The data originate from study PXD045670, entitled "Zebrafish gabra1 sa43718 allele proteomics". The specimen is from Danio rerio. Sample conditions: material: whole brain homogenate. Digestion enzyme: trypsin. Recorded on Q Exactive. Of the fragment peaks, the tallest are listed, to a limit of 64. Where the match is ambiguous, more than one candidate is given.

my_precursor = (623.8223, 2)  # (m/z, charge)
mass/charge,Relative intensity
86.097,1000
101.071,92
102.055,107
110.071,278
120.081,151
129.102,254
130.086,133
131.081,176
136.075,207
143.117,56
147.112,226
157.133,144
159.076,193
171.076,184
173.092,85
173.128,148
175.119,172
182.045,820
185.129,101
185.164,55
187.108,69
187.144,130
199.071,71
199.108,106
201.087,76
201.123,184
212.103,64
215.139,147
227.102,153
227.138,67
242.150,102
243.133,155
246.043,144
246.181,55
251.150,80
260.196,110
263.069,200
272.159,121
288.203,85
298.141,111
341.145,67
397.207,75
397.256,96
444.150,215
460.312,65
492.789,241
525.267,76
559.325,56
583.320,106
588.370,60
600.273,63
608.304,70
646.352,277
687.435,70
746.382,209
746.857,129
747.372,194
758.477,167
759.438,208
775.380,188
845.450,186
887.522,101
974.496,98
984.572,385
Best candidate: DM(ox)PEAVQTVLK
Conf.: 0.99
Mods: oxidation on M2 | Molecular formula: C53H91N13O19S | Calculated monoisotopic mass: 1245.6275 Da | Precursor error: +2.1 ppm | Bond coverage: 8 of 10 | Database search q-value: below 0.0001 | Taxon: Danio rerio | Measured neutral mass: 1245.630 Da
Ions assigned:
86.097,imm. L/I
101.071,imm. Q
102.055,imm. E
129.102,y1-H2O
130.086,y1-NH3
147.112,y1
199.071,b2-CH4SO
260.196,y2
263.069,b2
298.141,internal PEA
397.207,internal PEAV
460.312,y4
492.789,y9 2+
525.267,internal PEAVQ
588.370,y5
687.435,y6
758.477,y7
887.522,y8
984.572,y9